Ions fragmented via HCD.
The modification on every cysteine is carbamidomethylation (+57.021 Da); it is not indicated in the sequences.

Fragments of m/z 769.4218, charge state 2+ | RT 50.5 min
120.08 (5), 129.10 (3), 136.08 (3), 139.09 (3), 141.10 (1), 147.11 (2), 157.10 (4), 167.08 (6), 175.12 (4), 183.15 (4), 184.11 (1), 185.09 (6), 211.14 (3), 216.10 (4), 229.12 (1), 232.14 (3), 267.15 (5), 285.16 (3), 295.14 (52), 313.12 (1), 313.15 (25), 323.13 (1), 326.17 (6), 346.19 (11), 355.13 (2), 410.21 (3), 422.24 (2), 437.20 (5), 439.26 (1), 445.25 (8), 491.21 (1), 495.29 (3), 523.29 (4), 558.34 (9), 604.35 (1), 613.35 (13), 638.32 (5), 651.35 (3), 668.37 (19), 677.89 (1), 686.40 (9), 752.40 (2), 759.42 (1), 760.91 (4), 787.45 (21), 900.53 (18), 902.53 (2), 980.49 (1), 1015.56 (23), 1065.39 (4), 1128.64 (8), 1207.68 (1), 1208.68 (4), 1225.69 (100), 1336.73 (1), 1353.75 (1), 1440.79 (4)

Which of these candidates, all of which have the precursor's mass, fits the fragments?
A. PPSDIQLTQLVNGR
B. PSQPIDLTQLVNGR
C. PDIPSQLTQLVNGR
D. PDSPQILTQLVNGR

B, i.e. PSQPIDLTQLVNGR. Matches (b and y ions) = 11 for A, 19 for B, 12 for C and 11 for D.

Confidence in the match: 99%
Identified fragments: 175.12: y1 | 232.14: y2 | 346.19: y3 | 445.25: y4 | 558.34: y5 | 686.40: y6 | 787.45: y7 | 900.53: y8 | 1015.56: y9 | 1128.64: y10 | 1225.69: y11 | 613.35: y11^2 | 1353.75: y12 | 1440.79: y13 | 185.09: b2 | 313.15: b3 | 410.21: b4 | 523.29: b5 | 638.32: b6 | 1207.68: y11-18 | 1208.68: y11-17 | 604.35: y11-18^2 | 1336.73: y12-17 | 668.37: y12-18^2 | 167.08: b2-18 | 295.14: b3-18 | 157.10: a2 | 285.16: a3 | 495.29: a5 | 760.91: p-17^2 | 183.15: internal PI-28 | 211.14: internal PI | 216.10: internal SQ | 229.12: internal ID | 326.17: internal PID | 439.26: internal PIDL